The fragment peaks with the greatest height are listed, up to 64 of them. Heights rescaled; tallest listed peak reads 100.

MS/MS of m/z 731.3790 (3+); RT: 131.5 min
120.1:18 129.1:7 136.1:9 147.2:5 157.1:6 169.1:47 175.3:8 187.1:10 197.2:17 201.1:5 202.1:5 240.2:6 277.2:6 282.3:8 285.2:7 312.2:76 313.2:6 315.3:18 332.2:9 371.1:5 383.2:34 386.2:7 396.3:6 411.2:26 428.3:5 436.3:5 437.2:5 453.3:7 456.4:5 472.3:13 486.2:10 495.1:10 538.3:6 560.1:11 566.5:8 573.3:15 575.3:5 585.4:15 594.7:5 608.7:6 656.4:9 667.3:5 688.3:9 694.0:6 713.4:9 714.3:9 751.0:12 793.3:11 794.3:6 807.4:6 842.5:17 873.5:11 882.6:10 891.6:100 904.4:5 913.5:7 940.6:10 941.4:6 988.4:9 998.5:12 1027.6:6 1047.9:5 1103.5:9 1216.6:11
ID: PVDVPAINGILDDGKDTPAER
Conf.: very high, 99%
Could also be: none close
Elemental formula: C94H154N26O34
Calculated mass: 2191.1121 Da
Mass error: +1.4 ppm
Explained intensity: 59%
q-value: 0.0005
Measured neutral mass: 2191.115 Da
Cleavage: one end was not made by the enzyme
Order not fixed by the main ion series: P1-V2, P5-A6, G9-I10, G14-K15, P18-E20
Peak identities:
120.1 18 ?
129.1 7 ?
136.1 9 ?
147.2 5 ?
157.1 6 y1-H2O
169.1 47 a2
175.3 8 y1
187.1 10 ?
197.2 17 b2
201.1 5 ?
202.1 5 ?
240.2 6 ?
277.2 6 ?
282.3 8 ?
285.2 7 ?
312.2 76 b3
313.2 6 ?
315.3 18 ?
332.2 9 ?
371.1 5 ?
383.2 34 a4
386.2 7 ?
396.3 6 ?
411.2 26 b4
428.3 5 ?
436.3 5 ?
437.2 5 ?
453.3 7 ?
456.4 5 ?
472.3 13 y4
486.2 10 ?
495.1 10 y9²⁺ or y14-H2O³⁺
538.3 6 ?
560.1 11 ?
566.5 8 ?
573.3 15 y5
575.3 5 ?
585.4 15 ?
594.7 5 ?
608.7 6 y11²⁺
656.4 9 y12-H2O²⁺
667.3 5 ?
688.3 9 y6
694.0 6 y13²⁺
713.4 9 ?
714.3 9 ?
751.0 12 y14²⁺
793.3 11 ?
794.3 6 ?
807.4 6 y15²⁺
842.5 17 ?
873.5 11 y8
882.6 10 y17-H2O²⁺
891.6 100 y17²⁺
904.4 5 ?
913.5 7 ?
940.6 10 ?
941.4 6 ?
988.4 9 y9
998.5 12 y19²⁺
1027.6 6 ?
1047.9 5 ?
1103.5 9 y10
1216.6 11 y11

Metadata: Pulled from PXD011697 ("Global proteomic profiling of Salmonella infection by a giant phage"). Recorded for this sample: organism: Salmonella enterica serovar Typhimurium; material: cells; medium: M9CA medium with glucose. Protease used: trypsin. The peptides were measured on Orbitrap Fusion Lumos. Fragment masses are of low resolution, good to about 0.5 m/z.